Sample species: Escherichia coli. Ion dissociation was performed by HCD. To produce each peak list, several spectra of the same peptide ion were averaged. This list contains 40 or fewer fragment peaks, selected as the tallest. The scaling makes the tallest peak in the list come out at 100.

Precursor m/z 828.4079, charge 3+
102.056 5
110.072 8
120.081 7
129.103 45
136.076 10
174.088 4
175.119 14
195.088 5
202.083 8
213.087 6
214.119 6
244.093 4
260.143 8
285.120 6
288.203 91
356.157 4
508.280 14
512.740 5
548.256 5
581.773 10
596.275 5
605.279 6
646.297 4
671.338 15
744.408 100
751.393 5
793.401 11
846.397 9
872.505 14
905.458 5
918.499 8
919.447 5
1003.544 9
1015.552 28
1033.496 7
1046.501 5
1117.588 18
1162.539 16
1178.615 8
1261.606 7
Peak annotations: imm. E = 102.056, imm. F = 120.081, a2 = 174.088, y1 = 175.119, b2 = 202.083, internal VN = 214.119, internal NE = 244.093, internal MK = 260.143, b3-H2O = 285.120, y2 = 288.203, b4-H2O = 356.157, y6 = 744.408, y7 = 872.505, y8 = 1003.544, y9 = 1117.588
First choice: NSTAM[Carbamidomethyl]LTTFNEVNMKPIMDLR, probability 75%; alternatively NSTAMLTTFNE[Carbamidomethyl]VNMKPIMDLR, probability 10%
These differ only in where the modification sits.
Source protein: Dihydrolipoyllysine-residue succinyltransferase component of 2-oxoglutarate dehydrogenase complex (sucB, P0AFG6) | Organism: Escherichia coli